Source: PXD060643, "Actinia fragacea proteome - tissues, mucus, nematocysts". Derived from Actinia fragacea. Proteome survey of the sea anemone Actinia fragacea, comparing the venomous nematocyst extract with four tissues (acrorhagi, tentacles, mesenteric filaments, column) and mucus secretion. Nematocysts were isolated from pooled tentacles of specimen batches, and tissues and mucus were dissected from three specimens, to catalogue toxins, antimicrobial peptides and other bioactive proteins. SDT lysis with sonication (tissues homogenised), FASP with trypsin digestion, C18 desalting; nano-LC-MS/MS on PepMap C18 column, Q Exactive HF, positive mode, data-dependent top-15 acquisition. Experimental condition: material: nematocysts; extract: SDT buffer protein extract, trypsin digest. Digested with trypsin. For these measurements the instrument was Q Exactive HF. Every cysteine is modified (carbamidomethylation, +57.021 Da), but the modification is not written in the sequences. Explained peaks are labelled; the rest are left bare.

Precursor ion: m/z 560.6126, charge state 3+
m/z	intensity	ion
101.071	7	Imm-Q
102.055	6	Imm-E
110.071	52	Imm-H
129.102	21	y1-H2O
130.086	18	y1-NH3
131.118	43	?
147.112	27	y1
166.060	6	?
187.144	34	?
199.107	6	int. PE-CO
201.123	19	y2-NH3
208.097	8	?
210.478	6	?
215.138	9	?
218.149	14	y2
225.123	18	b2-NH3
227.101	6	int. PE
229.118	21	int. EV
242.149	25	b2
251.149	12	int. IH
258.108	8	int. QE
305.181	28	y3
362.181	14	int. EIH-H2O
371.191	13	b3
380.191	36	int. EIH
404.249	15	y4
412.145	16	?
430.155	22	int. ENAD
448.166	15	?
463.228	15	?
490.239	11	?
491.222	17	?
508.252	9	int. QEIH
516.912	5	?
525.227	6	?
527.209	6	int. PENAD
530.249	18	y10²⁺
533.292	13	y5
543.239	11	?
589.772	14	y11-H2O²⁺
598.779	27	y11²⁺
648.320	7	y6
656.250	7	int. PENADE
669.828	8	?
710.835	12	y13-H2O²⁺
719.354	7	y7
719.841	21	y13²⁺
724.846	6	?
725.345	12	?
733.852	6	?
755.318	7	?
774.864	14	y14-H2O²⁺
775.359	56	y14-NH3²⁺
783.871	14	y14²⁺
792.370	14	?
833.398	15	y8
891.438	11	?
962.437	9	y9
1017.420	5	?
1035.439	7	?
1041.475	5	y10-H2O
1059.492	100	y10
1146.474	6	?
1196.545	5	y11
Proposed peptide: LQEIHPENADEVSAK
How sure: high, 99%
Formula: C71H114N20O27; Calculated monoisotopic mass: 1678.8162 Da; Error: -0.2 ppm; Explained intensity: 72%; Bond coverage: 14 of 14; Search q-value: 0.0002; Observed mass: 1678.816 Da